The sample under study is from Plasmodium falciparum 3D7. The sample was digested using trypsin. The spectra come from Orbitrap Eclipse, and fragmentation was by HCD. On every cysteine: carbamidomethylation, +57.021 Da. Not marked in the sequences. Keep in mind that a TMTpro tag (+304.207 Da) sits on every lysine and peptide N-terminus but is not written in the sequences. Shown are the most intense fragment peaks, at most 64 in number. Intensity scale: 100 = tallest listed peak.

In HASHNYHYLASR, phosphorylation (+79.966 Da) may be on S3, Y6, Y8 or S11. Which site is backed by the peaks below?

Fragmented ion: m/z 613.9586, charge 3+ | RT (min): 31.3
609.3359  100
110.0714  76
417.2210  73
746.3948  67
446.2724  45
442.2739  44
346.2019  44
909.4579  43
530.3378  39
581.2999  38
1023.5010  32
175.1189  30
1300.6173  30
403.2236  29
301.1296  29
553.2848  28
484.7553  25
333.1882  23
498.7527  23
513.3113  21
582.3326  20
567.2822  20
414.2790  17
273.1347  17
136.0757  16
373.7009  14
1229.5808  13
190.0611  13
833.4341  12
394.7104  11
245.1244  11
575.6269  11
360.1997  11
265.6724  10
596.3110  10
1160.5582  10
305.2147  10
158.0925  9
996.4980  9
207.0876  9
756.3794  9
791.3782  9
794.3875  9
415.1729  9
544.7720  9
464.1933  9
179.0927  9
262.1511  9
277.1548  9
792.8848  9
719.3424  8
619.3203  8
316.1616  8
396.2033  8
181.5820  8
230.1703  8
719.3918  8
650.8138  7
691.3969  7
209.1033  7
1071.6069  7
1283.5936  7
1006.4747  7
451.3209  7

With the modification at S3, the peptide reads HAS(ph)HNYHYLASR. The evidence from y7 at 909.4579, y8 at 1023.5010 and y9 at 1160.5582 fits S3 and not Y6. S3 fits y5 at 609.3359, y6 at 746.3948 and y7 at 909.4579; the alternative, Y8, fails to. Checked against y4 at 446.2724, y5 at 609.3359 and y6 at 746.3948: S3 fits, no fit for S11.

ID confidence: secure
Annotation:
imm. H: 110.0714
imm. Y: 136.0757
y1-NH3: 158.0925
y1: 175.1189
y2-NH3: 245.1244
y2: 262.1511
internal YH-CO: 273.1347
internal YL: 277.1548
internal YH: 301.1296
whole tag: 305.2147
y3-NH3: 316.1616
y3: 333.1882
b4-H3PO4++: 360.1997
y6++: 373.7009
a1: 414.2790
internal HNY: 415.1729
b5-H3PO4++: 417.2210
b1: 442.2739
y4: 446.2724
internal YHY: 464.1933
b6-H3PO4++: 498.7527
b2: 513.3113
b7-H3PO4++: 567.2822
precursor-H3PO4+++: 581.2999
b3-H3PO4: 582.3326
y5: 609.3359
y11-H3PO4++: 650.8138
b4-H3PO4: 719.3918
y6: 746.3948
b5-H3PO4: 833.4341
y7: 909.4579
b6-H3PO4: 996.4980
y8-NH3: 1006.4747
y8: 1023.5010
y9: 1160.5582
y10-H3PO4: 1229.5808
y11-H3PO4: 1300.6173